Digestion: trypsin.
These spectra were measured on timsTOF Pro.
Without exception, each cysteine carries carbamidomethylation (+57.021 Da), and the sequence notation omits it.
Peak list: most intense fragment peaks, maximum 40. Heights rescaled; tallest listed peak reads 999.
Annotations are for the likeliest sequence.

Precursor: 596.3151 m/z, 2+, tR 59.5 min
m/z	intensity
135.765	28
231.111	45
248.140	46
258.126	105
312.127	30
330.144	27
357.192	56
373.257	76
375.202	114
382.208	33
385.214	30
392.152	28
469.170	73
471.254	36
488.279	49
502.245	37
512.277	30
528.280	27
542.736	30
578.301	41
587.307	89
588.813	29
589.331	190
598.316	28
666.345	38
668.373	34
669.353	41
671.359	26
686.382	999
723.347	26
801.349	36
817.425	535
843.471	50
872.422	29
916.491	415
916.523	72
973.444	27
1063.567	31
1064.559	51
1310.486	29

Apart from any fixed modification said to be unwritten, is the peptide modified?
No, nothing to report.

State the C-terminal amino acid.
R (arginine).

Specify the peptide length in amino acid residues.
10 residues.

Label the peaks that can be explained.
m/z 686.382: y6
m/z 817.425: y7
m/z 916.491: y8
m/z 589.331: y5
m/z 375.202: b3
m/z 258.126: b2-18
m/z 587.307: precursor-18^2
m/z 373.257: y3
m/z 357.192: b3-18
m/z 488.279: y4
m/z 248.140: a2
m/z 669.353: y6-17
m/z 801.349: b7-18
m/z 471.254: y4-17
m/z 668.373: y6-18
m/z 1063.567: y9

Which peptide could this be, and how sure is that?
QFVMPTDVVR, probability 99%